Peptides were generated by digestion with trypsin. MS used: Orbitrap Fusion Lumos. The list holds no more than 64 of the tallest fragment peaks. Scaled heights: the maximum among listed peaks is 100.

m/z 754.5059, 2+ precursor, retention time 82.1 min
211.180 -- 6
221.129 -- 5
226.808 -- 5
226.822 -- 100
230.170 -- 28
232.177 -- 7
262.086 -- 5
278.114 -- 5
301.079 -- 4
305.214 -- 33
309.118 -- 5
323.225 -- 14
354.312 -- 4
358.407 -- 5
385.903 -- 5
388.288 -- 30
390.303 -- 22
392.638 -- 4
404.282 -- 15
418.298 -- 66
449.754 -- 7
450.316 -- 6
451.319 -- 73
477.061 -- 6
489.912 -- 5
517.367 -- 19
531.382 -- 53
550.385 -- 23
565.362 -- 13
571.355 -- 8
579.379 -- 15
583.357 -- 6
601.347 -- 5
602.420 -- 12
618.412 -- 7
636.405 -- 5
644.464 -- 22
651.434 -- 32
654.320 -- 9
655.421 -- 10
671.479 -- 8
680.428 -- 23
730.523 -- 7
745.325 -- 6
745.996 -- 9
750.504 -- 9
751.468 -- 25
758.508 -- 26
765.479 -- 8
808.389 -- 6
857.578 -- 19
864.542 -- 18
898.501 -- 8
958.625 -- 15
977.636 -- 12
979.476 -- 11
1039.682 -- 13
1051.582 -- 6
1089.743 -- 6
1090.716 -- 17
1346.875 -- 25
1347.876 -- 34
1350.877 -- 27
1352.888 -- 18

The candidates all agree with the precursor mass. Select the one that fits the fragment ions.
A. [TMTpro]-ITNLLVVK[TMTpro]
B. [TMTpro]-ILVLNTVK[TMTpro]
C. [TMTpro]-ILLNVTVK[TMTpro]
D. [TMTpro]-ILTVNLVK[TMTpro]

(C)

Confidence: firm
Interpreted peaks: 305.214 is whole tag; 390.303 is a1; 418.298 is b1; 451.319 is y1; 531.382 is b2; 550.385 is y2; 644.464 is b3; 651.434 is y3; 745.996 is prec-NH3^2; 750.504 is y4; 758.508 is b4; 857.578 is b5; 864.542 is y5; 958.625 is b6; 977.636 is y6; 1039.682 is b7-H2O; 1090.716 is y7